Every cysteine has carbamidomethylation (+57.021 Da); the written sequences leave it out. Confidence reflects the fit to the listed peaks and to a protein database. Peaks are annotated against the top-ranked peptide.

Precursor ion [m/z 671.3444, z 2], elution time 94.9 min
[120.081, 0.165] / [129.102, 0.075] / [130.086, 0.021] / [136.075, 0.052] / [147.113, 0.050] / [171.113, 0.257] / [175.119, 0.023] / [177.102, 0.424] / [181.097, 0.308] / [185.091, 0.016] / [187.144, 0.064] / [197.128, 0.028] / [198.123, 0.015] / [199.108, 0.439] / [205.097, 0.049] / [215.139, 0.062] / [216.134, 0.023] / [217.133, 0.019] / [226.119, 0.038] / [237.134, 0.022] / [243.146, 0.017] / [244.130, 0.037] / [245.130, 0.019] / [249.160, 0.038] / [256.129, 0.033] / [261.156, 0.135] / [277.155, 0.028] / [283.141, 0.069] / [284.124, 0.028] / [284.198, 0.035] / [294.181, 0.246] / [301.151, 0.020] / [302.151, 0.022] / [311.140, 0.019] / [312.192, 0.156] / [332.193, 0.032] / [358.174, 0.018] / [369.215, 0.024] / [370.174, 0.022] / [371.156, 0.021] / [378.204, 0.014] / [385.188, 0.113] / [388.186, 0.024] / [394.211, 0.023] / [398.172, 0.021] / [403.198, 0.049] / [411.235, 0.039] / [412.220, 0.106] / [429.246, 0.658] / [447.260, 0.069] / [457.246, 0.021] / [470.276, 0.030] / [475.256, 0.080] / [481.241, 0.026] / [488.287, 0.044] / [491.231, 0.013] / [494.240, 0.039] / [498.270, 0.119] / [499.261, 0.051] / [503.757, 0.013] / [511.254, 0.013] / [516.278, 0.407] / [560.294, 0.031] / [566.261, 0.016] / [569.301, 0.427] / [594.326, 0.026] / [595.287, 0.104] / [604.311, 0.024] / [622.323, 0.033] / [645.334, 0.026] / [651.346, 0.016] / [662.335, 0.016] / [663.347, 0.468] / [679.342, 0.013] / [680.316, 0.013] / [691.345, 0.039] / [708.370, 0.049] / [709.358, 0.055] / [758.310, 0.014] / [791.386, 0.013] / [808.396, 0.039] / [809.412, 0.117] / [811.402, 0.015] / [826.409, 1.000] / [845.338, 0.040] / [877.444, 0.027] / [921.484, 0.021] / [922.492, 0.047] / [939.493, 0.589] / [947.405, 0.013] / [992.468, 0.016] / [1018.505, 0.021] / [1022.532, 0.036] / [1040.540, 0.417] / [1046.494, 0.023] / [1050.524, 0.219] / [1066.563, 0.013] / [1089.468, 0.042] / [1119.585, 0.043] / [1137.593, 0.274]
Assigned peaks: 147.113: y1 +K, 261.156: y2 +N, 332.193: y3 +A, 429.246: y4 +P, 663.347: y6 +FS, 939.493: y8 +IY, 1040.540: y9 +T, 1137.593: y10 +P, 569.301: y10 2+, 205.097: b2 +GF, 302.151: b3 +P, 403.198: b4 +T, 516.278: b5 +I, 679.342: b6 +Y, 826.409: b7 +F, 129.102: y1-H2O, 130.086: y1-NH3, 243.146: y2-H2O, 244.130: y2-NH3, 411.235: y4-H2O, 412.220: y4-NH3, 645.334: y6-H2O, 921.484: y8-H2O, 1022.532: y9-H2O, 1119.585: y10-H2O, 560.294: y10-H2O 2+, 385.188: b4-H2O, 498.270: b5-H2O, 808.396: b7-H2O, 177.102: a2, 488.287: a5, 651.346: a6, 662.335: prec-H2O 2+, 171.113: int(PT-CO), 181.097: int(PT-H2O), 185.091: int(SP), 187.144: int(TI-CO), 197.128: int(TI-H2O), 199.108: int(PT), 215.139: int(TI), 217.133: int(FP-CO), 245.130: int(FP), 249.160: int(IY-CO), 256.129: int(SPA), 277.155: int(IY), 283.141: int(PAN), 294.181: int(PTI-H2O), 311.140: int(YF), 312.192: int(PTI), 370.174: int(SPAN), 378.204: int(TIY), 398.172: int(YFS), 475.256: int(PTIY), 511.254: int(IYFS), 622.323: int(PTIYF), 709.358: int(PTIYFS), 120.081: imm. F, 136.075: imm. Y
Proposed sequence: GFPTIYFSPANK
Reliability: 99%
Modified residues: none
Calculated monoisotopic mass: 1340.6765 Da
Precursor mass error: -1.7 ppm
Bonds covered: 10 of 11
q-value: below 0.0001
From protein: Protein disulfide-isomerase A3 (PDIA3, P30101)
Protein positions: 449-460

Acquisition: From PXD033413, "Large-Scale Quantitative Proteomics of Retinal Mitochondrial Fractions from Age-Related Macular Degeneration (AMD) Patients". The sample is from Homo sapiens. The sample: material: retinal pigment epithelium, organelle-enriched fraction; clinical group: early AMD (Minnesota Grading System stage 2). Protein cleavage by trypsin. Spectra were acquired on Orbitrap Fusion Lumos.